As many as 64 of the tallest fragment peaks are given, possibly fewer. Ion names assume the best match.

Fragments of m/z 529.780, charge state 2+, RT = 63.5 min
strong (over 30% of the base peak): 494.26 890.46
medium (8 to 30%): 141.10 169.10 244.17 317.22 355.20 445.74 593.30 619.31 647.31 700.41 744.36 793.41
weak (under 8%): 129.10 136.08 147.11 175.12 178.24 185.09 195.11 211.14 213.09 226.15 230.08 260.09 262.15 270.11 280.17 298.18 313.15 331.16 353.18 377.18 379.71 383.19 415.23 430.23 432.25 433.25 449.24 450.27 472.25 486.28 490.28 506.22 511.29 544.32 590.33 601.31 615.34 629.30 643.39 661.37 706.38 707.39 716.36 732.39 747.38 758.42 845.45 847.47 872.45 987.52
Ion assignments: 147.11: y_1 +K, 244.17: y_2 +P, 430.23: y_4 +GE, 593.30: y_5 +Y, 706.38: y_6 +I, 793.41: y_7 +S, 890.46: y_8 +P, 445.74: y_8^2, 987.52: y_9 +P, 494.26: y_9^2, 169.10: b_2 +AP, 353.18: b_4 +PS, 129.10: y_1-H2O, 226.15: y_2-H2O, 355.20: y_3-H2O, 872.45: y_8-H2O, 141.10: a_2, 185.09: PS internal, 195.11: PP internal, 280.17: PSI-H2O internal, 298.18: PSI internal, 647.31: PSIYGE internal, 136.08: immonium Y
Suggested sequence: APPSIYGEPK
Certainty: 0.99
Modifications: none
Molecular formula: C49H75N11O15
Intensity explained: 70%
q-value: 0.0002
Source protein: Ig-like domain-containing protein (zig-12, Q21465)
Location: 2-11
Species: Caenorhabditis elegans

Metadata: The sample was obtained from Caenorhabditis elegans. The study asks how two protective Pseudomonas isolates from the natural C. elegans microbiota change the host proteome. Wild-type worms were raised on peptone-free medium plates with lawns of P. lurida MYb11, P. fluorescens MYb115 or the control E. coli OP50, and were harvested as young adults, with four biological replicates per diet. Sample conditions: material: whole body; genotype: wild type; treatment: Pseudomonas lurida MYb11; time: 12 h post L4 (young adult); medium: peptone-free medium plates. Enzymatic digestion was performed using trypsin. The peptide ions were fragmented by HCD; the mass spectrometer was Orbitrap Fusion Lumos.